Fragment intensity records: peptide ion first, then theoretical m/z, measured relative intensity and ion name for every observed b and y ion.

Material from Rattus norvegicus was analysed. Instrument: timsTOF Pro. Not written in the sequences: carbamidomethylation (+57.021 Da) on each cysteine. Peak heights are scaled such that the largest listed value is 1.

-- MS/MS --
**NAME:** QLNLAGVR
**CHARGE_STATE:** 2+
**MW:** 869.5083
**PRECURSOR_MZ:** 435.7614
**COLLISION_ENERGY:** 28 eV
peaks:
* (242.150 0.27) b2+
* (331.209 0.60) y3+
* (356.193 0.26) b3+
* (402.246 0.45) y4+
* (515.330 0.57) y5+
* (597.336 0.26) b6+
* (629.373 1.00) y6+
* (742.457 0.47) y7+

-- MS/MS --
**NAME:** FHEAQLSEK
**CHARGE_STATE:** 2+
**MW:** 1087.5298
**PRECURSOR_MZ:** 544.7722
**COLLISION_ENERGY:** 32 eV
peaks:
* (276.155 0.29) y2+
* (285.135 0.49) b2+
* (363.187 0.67) y3+
* (414.177 0.41) b3+
* (476.271 0.21) y4+
* (485.214 0.37) b4+
* (604.330 0.39) y5+
* (613.273 0.30) b5+
* (675.367 0.44) y6+
* (726.357 0.37) b6+
* (804.410 1.00) y7+
* (813.389 0.31) b7+
* (942.432 0.30) b8+

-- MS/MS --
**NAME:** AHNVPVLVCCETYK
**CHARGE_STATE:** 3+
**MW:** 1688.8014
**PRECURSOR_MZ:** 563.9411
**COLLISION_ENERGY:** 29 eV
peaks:
* (260.137 0.53) b5++
* (366.214 0.69) b7++
* (422.215 0.49) b4+
* (480.202 0.52) y7++
* (519.267 0.51) b5+
* (618.336 0.49) b6+
* (700.297 0.31) y5+
* (731.420 1.00) b7+
* (860.328 0.52) y6+
* (959.396 0.09) y7+
* (1072.480 0.13) y8+

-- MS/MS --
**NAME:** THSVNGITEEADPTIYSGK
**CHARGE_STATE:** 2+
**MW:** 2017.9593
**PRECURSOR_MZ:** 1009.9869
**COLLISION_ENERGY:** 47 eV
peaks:
* (239.114 0.66) b2+
* (326.146 0.56) b3+
* (454.230 1.00) y4+
* (765.414 0.97) y7+
* (951.478 0.23) y9+
* (1254.560 0.60) b12+
* (1310.611 0.11) y12+
* (1452.660 0.50) b14+
* (1565.744 0.56) b15+

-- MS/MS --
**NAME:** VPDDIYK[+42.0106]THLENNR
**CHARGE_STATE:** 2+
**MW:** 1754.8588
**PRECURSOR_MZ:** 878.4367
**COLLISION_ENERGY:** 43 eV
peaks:
* (403.205 0.53) y3+
* (427.182 0.67) b4+
* (532.247 1.00) y4+
* (540.266 0.64) b5+
* (645.331 0.76) y5+
* (703.330 0.50) b6+
* (782.390 0.55) y6+
* (873.435 0.54) b7+
* (883.438 0.56) y7+
* (974.483 0.60) b8+
* (1053.544 0.23) y8+
* (1111.542 0.20) b9+
* (1216.607 0.31) y9+
* (1224.626 0.11) b10+
* (1559.745 0.24) y12+

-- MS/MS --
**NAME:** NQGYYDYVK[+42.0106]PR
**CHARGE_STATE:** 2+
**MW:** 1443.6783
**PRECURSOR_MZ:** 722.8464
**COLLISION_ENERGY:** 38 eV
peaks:
* (243.109 0.23) b2+
* (300.130 0.43) b3+
* (442.277 1.00) y3+
* (463.194 0.30) b4+
* (541.346 0.36) y4+
* (626.257 0.47) b5+
* (704.409 0.26) y5+
* (741.284 0.17) b6+
* (819.436 0.54) y6+
* (982.499 0.40) y7+
* (1003.416 0.27) b8+
* (1145.563 0.42) y8+
* (1173.521 0.30) b9+
* (1202.584 0.49) y9+

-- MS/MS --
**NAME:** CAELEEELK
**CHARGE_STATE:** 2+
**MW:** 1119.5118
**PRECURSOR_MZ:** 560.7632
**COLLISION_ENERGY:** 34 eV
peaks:
* (232.075 0.31) b2+
* (361.118 0.35) b3+
* (389.239 0.27) y3+
* (474.202 0.45) b4+
* (518.282 0.23) y4+
* (647.325 0.66) y5+
* (732.287 0.22) b6+
* (760.409 1.00) y6+
* (861.329 0.35) b7+
* (889.451 0.92) y7+
* (960.488 0.60) y8+

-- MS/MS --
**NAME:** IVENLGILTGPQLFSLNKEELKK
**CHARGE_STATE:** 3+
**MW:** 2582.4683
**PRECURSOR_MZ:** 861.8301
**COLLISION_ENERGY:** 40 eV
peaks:
* (342.202 0.53) b3+
* (456.245 0.35) b4+
* (517.334 0.34) y4+
* (569.329 0.59) b5+
* (626.351 0.31) b6+
* (739.435 0.39) b7+
* (787.451 0.53) y13++
* (815.962 0.48) y14++
* (866.486 0.65) y15++
* (923.028 0.91) y16++
* (953.567 0.21) b9+
* (979.570 1.00) y17++
* (1008.080 0.95) y18++
* (1064.622 0.24) y19++
* (1088.631 0.53) y9+
* (1121.644 0.37) y20++
* (1186.165 0.57) y21++
* (1235.699 0.47) y10+

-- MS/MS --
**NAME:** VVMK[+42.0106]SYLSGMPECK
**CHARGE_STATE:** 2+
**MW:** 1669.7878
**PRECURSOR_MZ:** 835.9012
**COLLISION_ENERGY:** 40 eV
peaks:
* (199.144 0.59) b2+
* (307.143 0.47) y2+
* (436.186 0.64) y3+
* (500.290 0.23) b4+
* (533.239 1.00) y4+
* (587.322 0.41) b5+
* (664.279 0.40) y5+
* (721.301 0.56) y6+
* (750.385 0.54) b6+
* (808.333 0.78) y7+
* (863.470 0.36) b7+
* (921.417 0.49) y8+
* (950.502 0.45) b8+
* (1007.523 0.16) b9+
* (1084.480 0.18) y9+
* (1138.563 0.79) b10+
* (1171.512 0.77) y10+
* (1341.618 0.37) y11+
* (1472.658 0.15) y12+

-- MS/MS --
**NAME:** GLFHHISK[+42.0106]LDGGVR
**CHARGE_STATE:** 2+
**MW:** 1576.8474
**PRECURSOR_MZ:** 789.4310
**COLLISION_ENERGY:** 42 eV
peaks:
* (388.230 0.24) y4+
* (455.240 0.41) b4+
* (503.257 0.28) y5+
* (592.299 0.71) b5+
* (616.341 0.41) y6+
* (705.383 0.28) b6+
* (786.447 1.00) y7+
* (792.415 0.27) b7+
* (873.479 0.89) y8+
* (962.521 0.41) b8+
* (986.563 0.72) y9+
* (1123.622 0.52) y10+
* (1190.632 0.17) b10+

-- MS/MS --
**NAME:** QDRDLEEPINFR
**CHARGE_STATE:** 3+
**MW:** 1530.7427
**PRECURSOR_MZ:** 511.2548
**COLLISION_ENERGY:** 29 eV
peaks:
* (436.230 0.59) y3+
* (492.225 1.00) b8++
* (549.314 0.43) y4+
* (628.305 0.67) b5+
* (646.367 0.56) y5+
* (757.348 0.60) b6+
* (775.410 0.11) y6+
* (886.390 0.17) b7+
* (904.452 0.56) y7+

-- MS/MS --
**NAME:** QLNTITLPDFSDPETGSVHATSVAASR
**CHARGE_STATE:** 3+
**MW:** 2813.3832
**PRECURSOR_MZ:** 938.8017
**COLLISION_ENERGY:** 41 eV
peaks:
* (356.193 1.00) b3+
* (457.241 0.56) b4+
* (499.773 0.06) y10++
* (570.325 0.49) b5+
* (671.372 0.22) b6+
* (735.371 0.51) y15++
* (762.410 0.21) y8+
* (784.456 0.27) b7+
* (899.469 0.06) y9+
* (909.935 0.19) y18++
* (1015.974 0.26) y20++
* (1072.516 0.37) y21++
* (1123.040 0.30) y22++
* (1179.582 0.15) y23++
* (1287.128 0.42) y25++

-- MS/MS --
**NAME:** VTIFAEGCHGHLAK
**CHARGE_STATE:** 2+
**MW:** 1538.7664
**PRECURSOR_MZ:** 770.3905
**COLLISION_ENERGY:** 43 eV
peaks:
* (314.207 0.13) b3+
* (331.234 0.28) y3+
* (461.276 0.38) b4+
* (468.293 0.64) y4+
* (525.314 0.32) y5+
* (532.313 0.26) b5+
* (662.373 0.31) y6+
* (718.377 0.30) b7+
* (822.404 0.34) y7+
* (879.425 1.00) y8+
* (1008.468 0.33) y9+
* (1072.488 0.05) b10+
* (1079.505 0.54) y10+
* (1209.547 0.44) b11+
* (1226.573 0.26) y11+
* (1322.631 0.40) b12+
* (1339.658 0.25) y12+
* (1393.668 0.21) b13+
* (1440.705 0.12) y13+

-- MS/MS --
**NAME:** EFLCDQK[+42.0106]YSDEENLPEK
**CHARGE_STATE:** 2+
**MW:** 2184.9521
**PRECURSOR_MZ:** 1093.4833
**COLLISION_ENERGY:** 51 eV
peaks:
* (373.208 1.00) y3+
* (486.292 0.33) y4+
* (550.233 0.23) b4+
* (600.335 0.49) y5+
* (729.378 0.56) y6+
* (793.319 0.41) b6+
* (963.424 0.71) b7+
* (1060.479 0.19) y9+
* (1126.487 0.55) b8+
* (1223.543 0.58) y10+
* (1521.707 0.38) y12+
* (1636.734 0.31) y13+